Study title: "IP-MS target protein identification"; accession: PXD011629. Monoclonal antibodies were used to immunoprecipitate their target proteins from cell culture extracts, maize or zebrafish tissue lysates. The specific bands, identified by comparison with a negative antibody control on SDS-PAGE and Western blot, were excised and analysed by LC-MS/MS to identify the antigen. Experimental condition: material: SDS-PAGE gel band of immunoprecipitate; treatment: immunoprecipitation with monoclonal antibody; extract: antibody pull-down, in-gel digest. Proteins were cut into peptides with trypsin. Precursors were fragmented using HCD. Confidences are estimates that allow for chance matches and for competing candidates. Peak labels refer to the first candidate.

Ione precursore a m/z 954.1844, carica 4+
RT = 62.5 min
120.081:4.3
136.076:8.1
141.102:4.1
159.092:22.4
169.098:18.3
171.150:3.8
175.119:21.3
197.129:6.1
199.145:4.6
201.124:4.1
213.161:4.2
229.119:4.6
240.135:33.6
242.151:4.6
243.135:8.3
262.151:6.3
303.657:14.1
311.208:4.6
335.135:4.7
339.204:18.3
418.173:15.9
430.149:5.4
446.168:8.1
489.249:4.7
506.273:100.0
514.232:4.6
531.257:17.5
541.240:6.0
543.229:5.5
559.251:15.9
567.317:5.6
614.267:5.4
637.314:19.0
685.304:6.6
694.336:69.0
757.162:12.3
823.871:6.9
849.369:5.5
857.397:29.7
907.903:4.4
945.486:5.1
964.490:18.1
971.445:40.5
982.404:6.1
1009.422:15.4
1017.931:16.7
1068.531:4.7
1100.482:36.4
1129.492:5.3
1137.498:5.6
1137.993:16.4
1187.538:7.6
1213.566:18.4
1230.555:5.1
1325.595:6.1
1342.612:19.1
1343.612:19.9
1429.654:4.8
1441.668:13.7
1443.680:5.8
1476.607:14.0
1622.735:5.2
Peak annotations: immonium F (120.081); immonium Y (136.076); AP-CO internal (141.102); immonium W (159.092); AP internal (169.098); VV-CO internal (171.150); y1 (175.119); VV internal (199.145); VE-CO internal (201.124); VE internal (229.119); APA internal (240.135); AAV internal (242.151); EL internal (243.135); y2 (262.151); NYG internal (335.135); PAAV internal (339.204); a4 (418.173); b4 (446.168); y4-NH3 (489.249); y4 (506.273); a5 (531.257); b5-H2O (541.240); b5 (559.251); PAAVVE internal (567.317); y5 (637.314); y6 (694.336); y7 (857.397); y8 (971.445); b17++ (982.404); b18-NH3++ (1009.422); b18++ (1017.931); y9 (1100.482); b21++ (1137.498); y10 (1213.566); y11-NH3 (1325.595); y11 (1342.612); y11 M+1 (1343.612); y12 (1441.668)
Call: GSDWLGDQDAIHYM(+15.99)TEQAPAAVVELENYGMPFSR
Estimated probability: 90%
Calculated monoisotopic mass: 3812.7087 Da; Share of listed intensity explained: 79%; Bonds covered: 16 of 33; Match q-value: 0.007; From protein: Succinate dehydrogenase [ubiquinone] flavoprotein subunit, mitochondrial (SDHA, P31040); Protein positions: 129-162; Taxon: Homo sapiens; Neutral mass: 3812.708 Da